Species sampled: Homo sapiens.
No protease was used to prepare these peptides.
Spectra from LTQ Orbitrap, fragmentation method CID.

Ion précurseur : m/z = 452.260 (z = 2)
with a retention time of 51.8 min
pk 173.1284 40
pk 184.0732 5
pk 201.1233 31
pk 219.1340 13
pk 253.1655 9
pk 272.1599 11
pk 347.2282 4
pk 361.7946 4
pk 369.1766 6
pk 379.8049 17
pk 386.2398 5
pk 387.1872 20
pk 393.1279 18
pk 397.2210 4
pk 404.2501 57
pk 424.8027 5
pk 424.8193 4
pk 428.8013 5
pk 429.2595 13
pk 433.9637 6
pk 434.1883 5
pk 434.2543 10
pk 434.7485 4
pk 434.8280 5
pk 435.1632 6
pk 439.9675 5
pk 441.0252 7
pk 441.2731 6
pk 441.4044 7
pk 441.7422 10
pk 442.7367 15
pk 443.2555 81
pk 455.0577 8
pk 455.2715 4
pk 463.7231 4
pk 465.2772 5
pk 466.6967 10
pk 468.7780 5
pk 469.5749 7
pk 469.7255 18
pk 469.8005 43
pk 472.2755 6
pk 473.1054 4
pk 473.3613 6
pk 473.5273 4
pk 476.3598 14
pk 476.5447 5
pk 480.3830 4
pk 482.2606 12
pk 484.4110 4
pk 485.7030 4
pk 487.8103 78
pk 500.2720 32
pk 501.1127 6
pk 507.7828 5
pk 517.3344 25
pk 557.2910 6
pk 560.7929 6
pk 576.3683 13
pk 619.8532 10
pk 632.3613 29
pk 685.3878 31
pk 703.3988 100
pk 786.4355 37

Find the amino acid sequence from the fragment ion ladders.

At charge 2+, a precursor m/z of 452.260 gives a neutral mass of 902.505 Da.

y ladder from the C-terminus, baseline water + proton = 19.018:
y2 219.1340: +200.1162 = a gap that may be L/I + S, or T + V (this step gives no order)
y3 347.2282: +128.0942 = K
y4 404.2501: +57.0219 = G
y5 517.3344: +113.0843 = L/I
y6 632.3613: +115.0269 = D
y7 703.3988: +71.0375 = A
Last y -> MH+ (whole peptide): 200.11 = a gap that may be L/I + S, or T + V (this step gives no order)

Take a proton (1.007) as the start and read the b series from the N-terminus:
b2 201.1233: +200.1160 = a gap that may be L/I + S, or T + V (this step gives no order)
b3 272.1599: +71.0366 = A
b4 387.1872: +115.0273 = D
b5 500.2720: +113.0848 = L/I
b6 557.2910: +57.0190 = G
b7 685.3878: +128.0968 = K
b8 786.4355: +101.0477 = T
From: last b ion; to: whole peptide (MH+ - H2O); difference: 99.07 = V

Putting the steps together: <gap 200.1160>ADLGKTV. This is not a full sequence. Read L as L or I.

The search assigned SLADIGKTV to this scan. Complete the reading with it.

The gap of 200.1160 is SL, calculated 200.116.
Total: 902.507 Da calculated, 902.505 Da from the precursor.

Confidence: secure, 99%
Peak assignments: 219.1340 -> y2, 347.2282 -> y3, 404.2501 -> y4, 517.3344 -> y5, 632.3613 -> y6, 703.3988 -> y7, 201.1233 -> b2, 272.1599 -> b3, 387.1872 -> b4, 500.2720 -> b5, 557.2910 -> b6, 685.3878 -> b7, 786.4355 -> b8, 386.2398 -> y4-18, 369.1766 -> b4-18, 482.2606 -> b5-18, 173.1284 -> a2, 472.2755 -> a5, 443.2555 -> precursor-18^2